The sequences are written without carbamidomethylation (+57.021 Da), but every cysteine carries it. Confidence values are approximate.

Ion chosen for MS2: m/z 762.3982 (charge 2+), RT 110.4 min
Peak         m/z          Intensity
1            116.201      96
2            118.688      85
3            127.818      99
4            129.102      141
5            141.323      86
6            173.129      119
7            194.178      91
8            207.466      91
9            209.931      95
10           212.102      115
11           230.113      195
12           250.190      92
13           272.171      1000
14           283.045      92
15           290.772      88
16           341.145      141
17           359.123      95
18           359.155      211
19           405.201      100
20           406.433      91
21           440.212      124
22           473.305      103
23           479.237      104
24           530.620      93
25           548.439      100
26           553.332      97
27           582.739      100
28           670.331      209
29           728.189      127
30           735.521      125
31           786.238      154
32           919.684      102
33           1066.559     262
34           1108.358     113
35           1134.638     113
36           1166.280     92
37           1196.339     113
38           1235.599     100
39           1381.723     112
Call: QTEVPLSVPWDPR
Confidence: probable
Runners-up: none
Modifications: none
Chemical formula: C69H106N18O21
Theoretical neutral mass: 1522.7780 Da
Error: +2.5 ppm
Protein: Acyl-coenzyme A thioesterase 11 (ACOT11, A0A671XTH7)
Neutral mass: 1522.782 Da
Order taken from the database: Q1-T2, P5-V8, P9-D11, P12-R13
Interpreted peaks:
* 212.102 = b(2)-H2O
* 230.113 = b(2)
* 272.171 = y(2)
* 341.145 = b(3)-H2O
* 359.155 = b(3)
* 440.212 = b(4)-H2O
* 670.331 = y(5)
* 1066.559 = y(9)
* 1235.599 = b(11)-NH3

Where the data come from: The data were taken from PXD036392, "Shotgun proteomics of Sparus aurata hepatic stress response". The sample analysed here came from Sparus aurata. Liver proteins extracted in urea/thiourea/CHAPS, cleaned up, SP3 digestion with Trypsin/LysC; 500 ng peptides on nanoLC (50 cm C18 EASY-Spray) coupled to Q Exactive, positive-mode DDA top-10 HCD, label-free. Experimental condition: material: liver; trial: overcrowding; time: 54 days. Digested with trypsin. What were the spectra measured on? Q Exactive.